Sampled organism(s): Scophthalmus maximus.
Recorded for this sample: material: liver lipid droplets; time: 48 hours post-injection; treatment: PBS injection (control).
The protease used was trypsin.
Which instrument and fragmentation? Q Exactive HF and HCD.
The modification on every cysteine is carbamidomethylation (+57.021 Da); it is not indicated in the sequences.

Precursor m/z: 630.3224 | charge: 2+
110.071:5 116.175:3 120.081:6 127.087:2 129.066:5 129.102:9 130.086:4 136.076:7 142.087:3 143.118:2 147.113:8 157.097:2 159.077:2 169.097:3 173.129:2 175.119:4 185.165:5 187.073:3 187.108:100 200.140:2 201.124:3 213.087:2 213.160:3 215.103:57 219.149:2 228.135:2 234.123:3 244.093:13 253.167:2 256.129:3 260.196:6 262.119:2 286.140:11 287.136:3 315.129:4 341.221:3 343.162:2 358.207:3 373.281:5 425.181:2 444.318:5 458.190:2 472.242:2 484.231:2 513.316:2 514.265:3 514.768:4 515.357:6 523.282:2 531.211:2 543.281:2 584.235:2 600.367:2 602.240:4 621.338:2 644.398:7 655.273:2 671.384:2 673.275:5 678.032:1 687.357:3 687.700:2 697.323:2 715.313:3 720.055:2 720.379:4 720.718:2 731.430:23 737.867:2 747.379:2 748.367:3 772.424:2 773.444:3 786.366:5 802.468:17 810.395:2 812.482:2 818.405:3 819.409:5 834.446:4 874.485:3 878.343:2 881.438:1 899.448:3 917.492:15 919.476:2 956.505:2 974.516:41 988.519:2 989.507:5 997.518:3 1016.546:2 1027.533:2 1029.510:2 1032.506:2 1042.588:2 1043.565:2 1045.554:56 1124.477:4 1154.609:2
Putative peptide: DVAGDASEAALLK 0.90
Calculated mass: 1258.6405 Da
Precursor mass error: -8.1 ppm
Precursor neutral mass: 1258.630 Da
Marked peaks: 147.113: y1+, 260.196: y2+, 373.281: y3+, 444.318: y4+, 515.357: y5+, 644.398: y6+, 731.430: y7+, 802.468: y8+, 917.492: y9+, 974.516: y10+, 1045.554: y11+, 523.282: y11++, 215.103: b2+, 286.140: b3+, 343.162: b4+, 458.190: b5+, 129.102: y1-H2O+, 130.086: y1-NH3+, 956.505: y10-H2O+, 1027.533: y11-H2O+, 514.768: y11-NH3++, 187.108: a2+, 129.066: AG internal, 159.077: AS internal, 187.073: DA internal, 228.135: VAG internal, 244.093: AGD internal, 315.129: AGDA internal